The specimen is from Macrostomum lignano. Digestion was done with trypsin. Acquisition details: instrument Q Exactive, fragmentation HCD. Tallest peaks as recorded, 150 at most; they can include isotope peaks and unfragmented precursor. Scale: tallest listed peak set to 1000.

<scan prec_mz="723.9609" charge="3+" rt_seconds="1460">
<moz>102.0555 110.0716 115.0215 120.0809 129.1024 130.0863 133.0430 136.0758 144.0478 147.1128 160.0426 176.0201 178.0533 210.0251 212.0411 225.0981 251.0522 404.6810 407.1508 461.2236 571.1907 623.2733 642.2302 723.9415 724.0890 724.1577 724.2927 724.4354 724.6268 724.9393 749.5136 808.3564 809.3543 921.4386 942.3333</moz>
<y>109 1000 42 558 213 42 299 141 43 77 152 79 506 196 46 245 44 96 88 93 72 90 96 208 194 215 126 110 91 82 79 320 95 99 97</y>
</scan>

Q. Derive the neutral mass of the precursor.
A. Applying (m/z − 1.00728) × 3 yields 2168.861 Da.

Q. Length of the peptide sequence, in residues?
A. Residues: 18.

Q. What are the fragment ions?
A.
147.11,y1 +K
623.27,y4 +C[Carbamidomethyl]RC[Carbamidomethyl]
808.36,y6 +GQ
404.68,y6²⁺
921.44,y7 +L
461.22,y7²⁺
225.10,b2 +HS
571.19,b5 +DC[Carbamidomethyl]A
642.23,b6 +A
407.15,b8²⁺ +NG
942.33,b9 +E
129.10,y1-H2O
130.09,y1-NH3
102.06,Imm-E
110.07,Imm-H
120.08,Imm-F
133.04,Imm-C(cam)
809.35,y6 isotope

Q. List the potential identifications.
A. {"HSDC[Carbamidomethyl]AANGEC[Carbamidomethyl]FLGQC[Carbamidomethyl]RC[Carbamidomethyl]K": "99%"}